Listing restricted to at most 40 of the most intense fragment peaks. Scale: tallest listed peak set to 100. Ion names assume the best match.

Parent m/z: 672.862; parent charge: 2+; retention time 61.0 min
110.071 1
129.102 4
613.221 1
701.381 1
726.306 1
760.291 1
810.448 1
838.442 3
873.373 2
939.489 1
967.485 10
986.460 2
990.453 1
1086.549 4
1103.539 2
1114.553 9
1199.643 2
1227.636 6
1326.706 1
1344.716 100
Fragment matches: 990.453 y9, 1103.539 y10, 701.381 b7, 838.442 b8, 967.485 b9, 1114.553 b10, 1227.636 b11, 810.448 a8, 939.489 a9, 1199.643 a11, 1344.716 precursor, 110.071 imm H
Top hit: KLISSDGHEFIV
P(correct): 0.99
Close rivals: -
PTMs: none
Chemical formula: C61H97N15O19
Protein's organism: Homo sapiens
Order not shown by the fragments: K1-L2, S4-G7

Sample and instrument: organism=Homo sapiens. Recorded for this sample: run type: fraction series; strain: SK-N-MC expressing HLA-A*02:01; material: cells; health: Ewing sarcoma; treatment: untreated; extract: HLA class I peptides (bb7.2 immunoprecipitation); fraction: 3. The workflow contained no protease digestion step. Acquired on Orbitrap Fusion.